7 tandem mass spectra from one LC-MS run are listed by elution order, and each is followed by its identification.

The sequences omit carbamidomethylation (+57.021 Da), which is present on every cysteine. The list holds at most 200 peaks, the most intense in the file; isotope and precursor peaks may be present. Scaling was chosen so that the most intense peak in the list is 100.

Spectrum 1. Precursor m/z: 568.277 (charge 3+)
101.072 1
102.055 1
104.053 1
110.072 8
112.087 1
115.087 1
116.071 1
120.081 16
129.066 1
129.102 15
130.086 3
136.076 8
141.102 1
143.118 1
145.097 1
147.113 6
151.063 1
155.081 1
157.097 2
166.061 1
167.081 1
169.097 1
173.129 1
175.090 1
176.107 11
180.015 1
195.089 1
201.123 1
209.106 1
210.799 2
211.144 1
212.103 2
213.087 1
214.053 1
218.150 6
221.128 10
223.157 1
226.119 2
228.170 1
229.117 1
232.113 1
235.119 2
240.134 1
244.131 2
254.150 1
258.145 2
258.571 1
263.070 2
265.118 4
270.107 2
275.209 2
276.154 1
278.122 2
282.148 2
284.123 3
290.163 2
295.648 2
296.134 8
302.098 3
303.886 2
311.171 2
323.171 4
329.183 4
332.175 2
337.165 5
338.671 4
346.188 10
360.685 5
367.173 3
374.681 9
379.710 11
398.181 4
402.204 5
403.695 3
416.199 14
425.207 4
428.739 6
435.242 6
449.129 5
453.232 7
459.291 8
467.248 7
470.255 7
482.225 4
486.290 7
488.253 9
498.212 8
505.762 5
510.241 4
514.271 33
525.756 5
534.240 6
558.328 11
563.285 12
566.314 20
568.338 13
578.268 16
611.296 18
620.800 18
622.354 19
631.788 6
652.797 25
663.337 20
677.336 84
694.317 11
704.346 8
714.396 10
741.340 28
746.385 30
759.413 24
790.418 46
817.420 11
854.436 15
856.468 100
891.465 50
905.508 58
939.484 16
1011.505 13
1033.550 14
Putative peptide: TGHAMLHTLYGQAM(ox)R, probability 0.90
Fragment assignments: y5 = 578.268, y6 = 741.340, y12 2+ = 704.346, b3 = 296.134, b4 = 367.173, b5 = 498.212, b6 = 611.296, b7 2+ = 374.681, b8 2+ = 425.207, b10 2+ = 563.285, y5-CH4SO = 514.271, y6-CH4SO = 677.336, y7-CH4SO = 790.418, y8-CH4SO = 891.465, b3-H2O = 278.122, b8-H2O 2+ = 416.199, immonium Q = 101.072, immonium M = 104.053, immonium H = 110.072, immonium R-NH3 = 112.087, immonium Y = 136.076

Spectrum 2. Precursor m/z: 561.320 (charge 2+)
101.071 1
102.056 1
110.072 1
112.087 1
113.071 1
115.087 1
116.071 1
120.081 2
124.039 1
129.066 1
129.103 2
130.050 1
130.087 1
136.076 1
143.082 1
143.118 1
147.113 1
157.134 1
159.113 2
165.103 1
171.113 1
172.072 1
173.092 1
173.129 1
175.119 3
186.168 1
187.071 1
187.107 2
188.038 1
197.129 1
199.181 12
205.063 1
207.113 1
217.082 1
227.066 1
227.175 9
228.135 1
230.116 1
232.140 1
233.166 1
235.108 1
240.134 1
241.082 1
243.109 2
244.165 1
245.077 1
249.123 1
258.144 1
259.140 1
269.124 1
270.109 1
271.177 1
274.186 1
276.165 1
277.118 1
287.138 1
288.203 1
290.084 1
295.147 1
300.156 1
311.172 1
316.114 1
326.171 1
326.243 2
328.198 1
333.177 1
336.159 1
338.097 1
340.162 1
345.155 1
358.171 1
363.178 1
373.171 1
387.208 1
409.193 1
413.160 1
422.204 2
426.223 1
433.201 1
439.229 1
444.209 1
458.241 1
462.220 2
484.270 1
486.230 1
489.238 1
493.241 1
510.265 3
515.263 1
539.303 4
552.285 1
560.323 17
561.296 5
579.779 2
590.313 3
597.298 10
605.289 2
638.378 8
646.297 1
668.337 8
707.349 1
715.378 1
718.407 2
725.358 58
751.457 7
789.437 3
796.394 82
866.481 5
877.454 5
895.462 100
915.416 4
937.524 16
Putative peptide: AIADIVINHR, probability 0.90
Fragment assignments: y1 = 175.119, y3 = 426.223, y4 = 539.303, y5 = 638.378, y6 = 751.457, y7 = 866.481, y8 = 937.524, b5 = 484.270, y2-NH3 = 295.147, y3-NH3 = 409.193, y5-NH3 2+ = 311.172, a2 = 157.134, immonium H = 110.072, immonium R-NH3 = 112.087
Likely also present: AGNLFEDAEDEEEAKKEGEK (4+, m/z 560.26): b2 = 129.066, y1 = 147.113, b3 = 243.109, y3 = 333.177, y4 = 462.220, y5 = 590.313, y6 = 718.407

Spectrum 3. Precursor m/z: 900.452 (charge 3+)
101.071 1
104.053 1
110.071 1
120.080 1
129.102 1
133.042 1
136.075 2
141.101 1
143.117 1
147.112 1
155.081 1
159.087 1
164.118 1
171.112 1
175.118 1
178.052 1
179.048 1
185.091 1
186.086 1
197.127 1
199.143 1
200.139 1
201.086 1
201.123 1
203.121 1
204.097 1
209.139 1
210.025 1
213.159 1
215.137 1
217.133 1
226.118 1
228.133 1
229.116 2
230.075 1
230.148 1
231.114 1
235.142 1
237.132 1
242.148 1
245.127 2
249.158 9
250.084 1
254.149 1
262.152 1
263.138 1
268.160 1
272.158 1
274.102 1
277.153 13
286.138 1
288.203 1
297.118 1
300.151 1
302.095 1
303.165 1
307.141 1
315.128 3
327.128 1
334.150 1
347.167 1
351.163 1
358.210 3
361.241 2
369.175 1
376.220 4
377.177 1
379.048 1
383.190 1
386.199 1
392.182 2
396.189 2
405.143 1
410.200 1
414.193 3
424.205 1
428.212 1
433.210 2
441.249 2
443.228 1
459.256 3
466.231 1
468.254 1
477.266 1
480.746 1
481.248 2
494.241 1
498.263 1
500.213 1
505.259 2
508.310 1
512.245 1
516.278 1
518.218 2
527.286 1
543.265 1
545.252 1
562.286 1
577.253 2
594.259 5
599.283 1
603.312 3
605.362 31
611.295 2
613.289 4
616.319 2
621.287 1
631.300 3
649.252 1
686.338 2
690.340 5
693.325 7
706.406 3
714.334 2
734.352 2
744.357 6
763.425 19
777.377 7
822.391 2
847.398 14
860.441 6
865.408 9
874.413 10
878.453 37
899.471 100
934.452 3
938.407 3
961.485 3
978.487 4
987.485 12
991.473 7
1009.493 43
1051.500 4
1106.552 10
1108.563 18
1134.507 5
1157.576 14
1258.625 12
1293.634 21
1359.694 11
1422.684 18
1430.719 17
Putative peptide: HVDAGNVATLQVATTGILSM(ox)QYTHR, probability 0.90
Fragment assignments: y1 = 175.118, y7 = 938.407, y8 = 1051.500, y10 2+ = 611.295, b2 = 237.132, b6 = 594.259, b7 = 693.325, b7 2+ = 347.167, b9 = 865.408, b9 2+ = 433.210, b10 = 978.487, b11 = 1106.552, b12 2+ = 603.312, y5-H2O = 686.338, y7-CH4SO = 874.413, y13-CH4SO = 1430.719, b3-H2O = 334.150, b9-H2O = 847.398, b9-H2O 2+ = 424.205, b10-H2O 2+ = 480.746, b14-H2O = 1359.694, a2 = 209.139, immonium Q = 101.071, immonium M = 104.053, immonium H = 110.071, immonium Y = 136.075

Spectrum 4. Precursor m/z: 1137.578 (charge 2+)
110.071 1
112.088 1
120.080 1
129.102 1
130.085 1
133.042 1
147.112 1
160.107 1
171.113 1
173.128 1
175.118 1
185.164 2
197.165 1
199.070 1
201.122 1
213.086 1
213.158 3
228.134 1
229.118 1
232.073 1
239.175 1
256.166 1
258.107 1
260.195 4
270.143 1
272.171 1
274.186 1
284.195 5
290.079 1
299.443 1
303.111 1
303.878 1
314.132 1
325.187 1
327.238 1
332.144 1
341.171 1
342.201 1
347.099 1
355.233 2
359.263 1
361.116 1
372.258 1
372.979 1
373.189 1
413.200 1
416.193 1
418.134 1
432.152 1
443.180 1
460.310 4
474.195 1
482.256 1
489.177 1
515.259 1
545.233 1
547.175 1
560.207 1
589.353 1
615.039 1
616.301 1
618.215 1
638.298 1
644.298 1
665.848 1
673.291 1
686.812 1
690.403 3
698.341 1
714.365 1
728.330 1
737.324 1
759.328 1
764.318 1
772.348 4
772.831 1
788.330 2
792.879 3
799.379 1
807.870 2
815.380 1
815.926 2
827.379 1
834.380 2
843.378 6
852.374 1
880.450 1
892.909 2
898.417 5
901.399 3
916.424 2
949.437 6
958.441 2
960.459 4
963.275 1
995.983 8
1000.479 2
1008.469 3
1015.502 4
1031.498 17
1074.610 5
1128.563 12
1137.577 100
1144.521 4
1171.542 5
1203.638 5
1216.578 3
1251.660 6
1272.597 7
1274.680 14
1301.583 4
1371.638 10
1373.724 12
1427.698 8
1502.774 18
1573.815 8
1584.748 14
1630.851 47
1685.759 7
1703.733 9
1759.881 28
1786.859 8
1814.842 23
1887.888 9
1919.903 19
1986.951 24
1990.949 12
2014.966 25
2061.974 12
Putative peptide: LVAACEGAEVAERVETETVIK, probability 0.99
Fragment assignments: y1 = 147.112, y2 = 260.195, y3 = 359.263, y4 = 460.310, y5 = 589.353, y6 = 690.403, y9 = 1074.610, y10 = 1203.638, y11 = 1274.680, y12 = 1373.724, y13 = 1502.774, y14 = 1573.815, y15 = 1630.851, y15 2+ = 815.926, y16 = 1759.881, y16 2+ = 880.450, y17 = 1919.903, y17 2+ = 960.459, y18 = 1990.949, y18 2+ = 995.983, y19 = 2061.974, y19 2+ = 1031.498, b2 = 213.158, b3 = 284.195, b4 = 355.233, b5 = 515.259, b6 = 644.298, b8 = 772.348, b9 = 901.399, b10 = 1000.479, b15 = 1584.748, b15 2+ = 792.879, b17 = 1814.842, b18 2+ = 958.441, b19 = 2014.966, y1-H2O = 129.102, y1-NH3 = 130.085, b18-H2O 2+ = 949.437, a2 = 185.164, a4 = 327.238, a17 = 1786.859, a19 = 1986.951, parent-H2O 2+ = 1128.563, parent 2+ = 1137.577, internal VA = 171.113, internal TV-CO = 173.128, internal TV = 201.122, internal EV = 229.118, internal AC = 232.073, internal EGA = 258.107, internal CE = 290.079, internal AAC = 303.111, internal TET-H2O = 314.132, internal TET = 332.144, internal CEG = 347.099, internal ACE = 361.116, internal ACEG = 418.134, internal AACE = 432.152, immonium C(cam) = 133.042

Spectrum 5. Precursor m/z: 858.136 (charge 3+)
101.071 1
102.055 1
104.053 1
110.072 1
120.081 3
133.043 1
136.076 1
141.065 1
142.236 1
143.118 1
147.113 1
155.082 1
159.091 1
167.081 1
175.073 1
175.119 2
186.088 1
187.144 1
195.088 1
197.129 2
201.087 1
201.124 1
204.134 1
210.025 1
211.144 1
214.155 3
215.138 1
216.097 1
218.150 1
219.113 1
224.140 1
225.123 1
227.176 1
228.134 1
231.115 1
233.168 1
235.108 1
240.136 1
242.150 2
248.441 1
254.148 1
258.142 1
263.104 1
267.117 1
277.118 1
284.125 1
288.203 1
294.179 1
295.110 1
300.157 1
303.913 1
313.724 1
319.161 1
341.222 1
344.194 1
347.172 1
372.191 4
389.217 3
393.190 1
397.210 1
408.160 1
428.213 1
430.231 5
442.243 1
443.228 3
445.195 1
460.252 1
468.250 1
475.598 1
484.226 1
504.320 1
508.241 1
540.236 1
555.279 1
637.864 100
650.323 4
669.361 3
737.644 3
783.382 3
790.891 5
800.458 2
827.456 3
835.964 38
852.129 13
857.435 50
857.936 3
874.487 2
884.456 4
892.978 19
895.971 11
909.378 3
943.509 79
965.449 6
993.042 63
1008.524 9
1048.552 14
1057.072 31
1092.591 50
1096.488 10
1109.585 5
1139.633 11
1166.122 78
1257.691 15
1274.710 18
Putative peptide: QLFAQVTNPAIDPFREAVVTSLR, probability 0.90
Fragment assignments: y1 = 175.119, y2 = 288.203, y11 = 1274.710, y11 2+ = 637.864, y15 2+ = 835.964, y16 2+ = 892.978, y17 2+ = 943.509, y18 2+ = 993.042, y19 2+ = 1057.072, y20 2+ = 1092.591, y21 2+ = 1166.122, b2 = 242.150, b3 = 389.217, b4 = 460.252, y11-NH3 = 1257.691, y15-NH3 2+ = 827.456, y19-NH3 2+ = 1048.552, b2-H2O = 224.140, b2-NH3 = 225.123, b3-NH3 = 372.191, b4-H2O = 442.243, b4-NH3 = 443.228, b8-H2O = 884.456, a1 = 101.071, a2 = 214.155, parent-H2O 3+ = 852.129, internal EA = 201.087, internal VT = 201.124, internal TN = 216.097, internal FA = 219.113, internal QV = 228.134, internal AID = 300.157, internal FAQ = 347.172, internal PAID = 397.210, immonium E = 102.055, immonium F = 120.081

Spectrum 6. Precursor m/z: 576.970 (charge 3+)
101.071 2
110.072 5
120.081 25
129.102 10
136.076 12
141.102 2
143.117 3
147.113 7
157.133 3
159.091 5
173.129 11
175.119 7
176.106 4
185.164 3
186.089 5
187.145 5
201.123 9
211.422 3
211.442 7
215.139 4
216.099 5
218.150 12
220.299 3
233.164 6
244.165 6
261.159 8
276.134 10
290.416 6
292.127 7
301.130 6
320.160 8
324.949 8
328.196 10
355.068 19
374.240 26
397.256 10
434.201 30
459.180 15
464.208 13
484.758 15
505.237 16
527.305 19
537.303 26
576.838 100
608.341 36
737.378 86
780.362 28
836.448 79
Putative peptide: FTNAFQAIVEAYGVAK, probability 0.99
Fragment assignments: y1 = 147.113, y2 = 218.150, y4 = 374.240, y5 = 537.303, y6 = 608.341, y7 = 737.378, y8 = 836.448, b4 = 434.201, b7 = 780.362, y1-H2O = 129.102, y2-NH3 = 201.123, internal NA = 186.089, internal TN = 216.099, internal FQ = 276.134, internal AYG = 292.127, internal YGV = 320.160, immonium Q = 101.071, immonium F = 120.081, immonium Y = 136.076

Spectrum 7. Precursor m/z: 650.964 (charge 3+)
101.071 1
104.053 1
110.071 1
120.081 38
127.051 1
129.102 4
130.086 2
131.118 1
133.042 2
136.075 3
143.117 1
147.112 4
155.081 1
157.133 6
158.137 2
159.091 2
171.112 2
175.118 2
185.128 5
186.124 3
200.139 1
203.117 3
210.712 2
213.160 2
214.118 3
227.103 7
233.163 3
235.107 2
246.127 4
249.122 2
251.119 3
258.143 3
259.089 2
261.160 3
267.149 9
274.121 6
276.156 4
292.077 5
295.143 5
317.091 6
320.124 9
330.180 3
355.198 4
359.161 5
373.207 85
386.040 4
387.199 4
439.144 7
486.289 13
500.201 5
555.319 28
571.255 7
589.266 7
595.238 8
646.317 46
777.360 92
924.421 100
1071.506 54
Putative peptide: GDFLCSSIFFMCLPEK, probability 0.99
Fragment assignments: y1 = 147.112, y2 = 276.156, y3 = 373.207, y4 = 486.289, y5 = 646.317, y6 = 777.360, y7 = 924.421, y8 = 1071.506, b3 = 320.124, y1-H2O = 129.102, y1-NH3 = 130.086, y2-H2O = 258.143, y3-H2O = 355.198, internal PE = 227.103, internal FL-CO = 233.163, internal LC-CO = 246.127, internal FL = 261.160, internal FF-CO = 267.149, internal LC = 274.121, internal MC = 292.077, internal FF = 295.143, internal FMC = 439.144, immonium M = 104.053, immonium F = 120.081, immonium C(cam) = 133.042

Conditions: Organism of origin: Polytomella sp. SAG 198.80. Total cell proteins stacked in 12% SDS-PAGE, in-gel trypsin digestion; nanoLC-MS/MS on Ultimate 3000 RSLCnano with C18 column (80 min gradient) and Q Exactive HF; label-free MS1 quantification. Conditions of this sample: strain: SAG 198.80; material: cells; medium: HAP medium with acetate (1 gC/L); time: exponential growth phase. Protein cleavage by trypsin. Instrument for these spectra: Q Exactive HF.